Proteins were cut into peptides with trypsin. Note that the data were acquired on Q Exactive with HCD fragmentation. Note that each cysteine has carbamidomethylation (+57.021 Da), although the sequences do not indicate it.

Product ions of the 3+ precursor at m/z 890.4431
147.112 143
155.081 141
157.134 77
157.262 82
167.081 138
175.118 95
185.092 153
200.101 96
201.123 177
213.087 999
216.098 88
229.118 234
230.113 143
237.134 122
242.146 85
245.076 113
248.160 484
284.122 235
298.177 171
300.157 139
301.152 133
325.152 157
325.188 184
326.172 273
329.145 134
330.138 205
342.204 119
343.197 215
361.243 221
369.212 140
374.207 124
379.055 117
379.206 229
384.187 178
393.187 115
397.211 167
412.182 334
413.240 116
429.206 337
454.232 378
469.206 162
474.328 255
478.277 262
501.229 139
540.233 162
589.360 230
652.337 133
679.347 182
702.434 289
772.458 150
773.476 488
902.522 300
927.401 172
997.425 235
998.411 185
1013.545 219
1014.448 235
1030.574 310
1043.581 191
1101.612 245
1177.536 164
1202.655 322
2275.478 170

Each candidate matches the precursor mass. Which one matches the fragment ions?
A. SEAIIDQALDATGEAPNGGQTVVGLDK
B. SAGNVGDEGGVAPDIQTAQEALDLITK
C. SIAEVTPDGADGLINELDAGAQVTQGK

B, that is, SAGNVGDEGGVAPDIQTAQEALDLITK.

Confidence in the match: 99%
What each peak is: 147.11 -> y1, 216.10 -> b3, 248.16 -> y2, 284.12 -> internal APD, 300.16 -> internal ALD, 301.15 -> internal QTA, 325.19 -> internal GVAP, 326.17 -> internal PDI, 329.15 -> internal AQE, 330.14 -> b4, 342.20 -> internal LDL, 343.20 -> internal IQT, 361.24 -> y3, 412.18 -> b5-NH3, 413.24 -> internal ALDL, 429.21 -> b5, 454.23 -> internal PDIQ, 469.21 -> b6-NH3, 474.33 -> y4, 589.36 -> y5, 702.43 -> y6, 773.48 -> y7, 902.52 -> y8, 997.43 -> b12-NH3, 1013.55 -> y9-NH3, 1014.45 -> b12, 1030.57 -> y9, 1101.61 -> y10, 1202.66 -> y11